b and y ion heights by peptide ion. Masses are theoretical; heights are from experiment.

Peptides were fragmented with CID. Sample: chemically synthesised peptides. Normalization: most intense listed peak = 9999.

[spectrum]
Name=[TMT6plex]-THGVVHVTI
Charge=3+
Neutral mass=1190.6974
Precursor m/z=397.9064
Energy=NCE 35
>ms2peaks
132.102 : 652 [y1] | 233.150 : 3479 [y2] | 234.642 : 1087 [b2^2] | 235.142 : 217 [y4^2] | 263.153 : 652 [b3^2]
312.687 : 652 [b4^2] | 332.218 : 435 [y3] | 362.221 : 435 [b5^2] | 362.721 : 652 [y7^2] | 430.751 : 9999 [b6^2]
468.277 : 435 [b2] | 469.277 : 217 [y4] | 480.285 : 9564 [b7^2] | 530.809 : 3914 [b8^2] | 568.345 : 435 [y5]
624.367 : 217 [b4] | 723.435 : 435 [b5] | 724.435 : 435 [y7]

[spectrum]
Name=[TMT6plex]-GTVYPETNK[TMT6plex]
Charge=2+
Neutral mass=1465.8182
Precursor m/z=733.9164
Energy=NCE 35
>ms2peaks
287.192 : 400 [b1] | 360.708 : 500 [y4^2] | 376.276 : 1200 [y1] | 388.239 : 1600 [b2] | 409.234 : 200 [y5^2]
487.308 : 3999 [b3] | 490.319 : 800 [y2] | 490.766 : 200 [y6^2] | 540.300 : 100 [y7^2] | 590.824 : 200 [y8^2]
591.366 : 2500 [y3] | 650.371 : 7402 [b4] | 817.462 : 9999 [y5] | 876.466 : 1800 [b6] | 977.514 : 500 [b7]
980.525 : 3999 [y6] | 1079.593 : 900 [y7] | 1091.557 : 700 [b8] | 1180.641 : 400 [y8]

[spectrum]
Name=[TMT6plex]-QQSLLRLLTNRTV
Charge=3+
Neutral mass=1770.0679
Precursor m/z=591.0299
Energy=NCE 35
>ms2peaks
358.229 : 2857 [b1] | 478.298 : 8571 [b6^2] | 486.287 : 2857 [b2] | 489.278 : 2857 [y4] | 534.840 : 5714 [b7^2]
543.343 : 7142 [y9^2] | 573.319 : 9999 [b3] | 641.906 : 2857 [b9^2] | 643.401 : 2857 [y11^2] | 686.403 : 8571 [b4]
698.927 : 5714 [b10^2] | 703.410 : 5714 [y6] | 707.430 : 9999 [y12^2] | 799.488 : 7142 [b5] | 816.494 : 8571 [y7]
955.589 : 1428 [b6]

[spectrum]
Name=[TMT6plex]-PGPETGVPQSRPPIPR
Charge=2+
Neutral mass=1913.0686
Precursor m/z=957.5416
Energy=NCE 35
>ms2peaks
579.361 : 9999 [y5] | 610.340 : 5000 [b4] | 652.875 : 1666 [y12^2] | 768.409 : 3332 [b6] | 822.494 : 3332 [y7]
867.477 : 8334 [b7] | 870.486 : 3332 [b15^2] | 1047.606 : 3332 [y9] | 1304.743 : 5000 [y12] | 1335.722 : 8334 [b11]
1739.964 : 1666 [b15]